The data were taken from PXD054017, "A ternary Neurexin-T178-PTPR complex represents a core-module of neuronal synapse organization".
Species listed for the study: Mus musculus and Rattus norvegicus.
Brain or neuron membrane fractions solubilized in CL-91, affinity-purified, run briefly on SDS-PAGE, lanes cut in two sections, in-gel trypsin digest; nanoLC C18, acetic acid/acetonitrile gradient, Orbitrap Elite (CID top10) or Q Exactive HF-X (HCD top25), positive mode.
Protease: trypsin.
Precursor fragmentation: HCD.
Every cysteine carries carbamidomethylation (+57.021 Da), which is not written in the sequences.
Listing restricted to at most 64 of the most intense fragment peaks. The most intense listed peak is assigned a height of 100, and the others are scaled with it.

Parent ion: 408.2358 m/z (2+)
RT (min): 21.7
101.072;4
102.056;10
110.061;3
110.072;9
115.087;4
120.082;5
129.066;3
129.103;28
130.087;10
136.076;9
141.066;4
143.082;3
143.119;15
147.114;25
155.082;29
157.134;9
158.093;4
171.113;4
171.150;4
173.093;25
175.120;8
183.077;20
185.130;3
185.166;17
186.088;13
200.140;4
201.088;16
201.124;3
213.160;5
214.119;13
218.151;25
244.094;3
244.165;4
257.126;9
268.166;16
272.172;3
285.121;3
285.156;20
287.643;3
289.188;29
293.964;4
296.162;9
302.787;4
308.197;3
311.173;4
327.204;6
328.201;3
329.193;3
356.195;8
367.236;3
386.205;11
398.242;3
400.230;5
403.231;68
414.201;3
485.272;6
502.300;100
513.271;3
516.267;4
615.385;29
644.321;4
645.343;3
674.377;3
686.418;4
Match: EAIVNAAK
Estimated confidence: confident
Modified residues: none; Elemental formula: C35H62N10O12; Mass error: +2.7 ppm; Intensity explained: 76%; Bonds covered: 7 of 7
Marked peaks:
a1: 102.056
internal-AA-CO: 115.087
y1-H2O: 129.103
y1-NH3: 130.087
internal-AA: 143.082
y1: 147.114
internal-AI-CO: 157.134
internal-NA-CO: 158.093
a2: 173.093
b2-H2O: 183.077
internal-AI: 185.130
internal-IV-CO: 185.166
internal-NA: 186.088
y2-H2O: 200.140
b2: 201.088
y2-NH3: 201.124
internal-IV: 213.160
internal-VN: 214.119
y2: 218.151
internal-NAA: 257.126
internal-VNA: 285.156
y3: 289.188
b3-H2O: 296.162
y6++: 308.197
internal-IVN: 327.204
internal-VNAA: 356.195
y4-NH3: 386.205
internal-AIVN: 398.242
y4: 403.231
y5-NH3: 485.272
y5: 502.300
y6: 615.385
y7: 686.418